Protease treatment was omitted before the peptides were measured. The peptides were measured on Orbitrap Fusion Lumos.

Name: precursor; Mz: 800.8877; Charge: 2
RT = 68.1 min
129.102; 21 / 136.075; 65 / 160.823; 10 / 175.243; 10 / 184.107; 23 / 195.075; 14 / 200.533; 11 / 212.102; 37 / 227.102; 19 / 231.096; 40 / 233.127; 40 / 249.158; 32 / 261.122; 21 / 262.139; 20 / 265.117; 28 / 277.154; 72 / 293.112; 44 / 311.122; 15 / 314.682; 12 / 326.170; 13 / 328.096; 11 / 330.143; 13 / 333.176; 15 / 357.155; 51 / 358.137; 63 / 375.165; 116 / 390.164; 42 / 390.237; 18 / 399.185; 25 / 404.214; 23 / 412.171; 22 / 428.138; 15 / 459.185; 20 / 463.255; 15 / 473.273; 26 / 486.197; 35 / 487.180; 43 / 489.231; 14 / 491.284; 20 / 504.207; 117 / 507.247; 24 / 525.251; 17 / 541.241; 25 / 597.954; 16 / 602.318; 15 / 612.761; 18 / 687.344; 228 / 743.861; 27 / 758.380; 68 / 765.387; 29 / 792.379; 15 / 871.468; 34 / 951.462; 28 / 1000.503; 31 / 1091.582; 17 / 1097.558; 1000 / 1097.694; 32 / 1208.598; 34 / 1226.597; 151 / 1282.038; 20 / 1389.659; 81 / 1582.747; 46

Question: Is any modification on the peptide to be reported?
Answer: No.

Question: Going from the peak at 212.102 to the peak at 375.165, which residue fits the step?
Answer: The gap is 163.063, which matches tyrosine (Y), residue mass 163.063.

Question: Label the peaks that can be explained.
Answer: 262.139: y2 +DK; 333.176: y3 +A; 404.214: y4 +A; 687.344: y6 +PW; 758.380: y7 +A; 871.468: y8 +L; 1000.503: y9 +E; 1097.558: y10 +P; 1226.597: y11 +E; 1389.659: y12 +Y; 743.861: y13²⁺ +P; 212.102: b2 +NP; 375.165: b3 +Y; 504.207: b4 +E; 129.102: y1-H2O; 1208.598: y11-H2O; 195.075: b2-NH3; 357.155: b3-H2O; 358.137: b3-NH3; 486.197: b4-H2O; 487.180: b4-NH3; 184.107: a2; 227.102: internal EP; 233.127: internal PY-CO; 261.122: internal PY; 265.117: internal YE-CO; 293.112: internal YE; 390.164: internal PYE; 541.241: internal PWAAD; 136.075: imm. Y

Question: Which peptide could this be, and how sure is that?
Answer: NPYEPELAPWAADK
Estimated confidence: high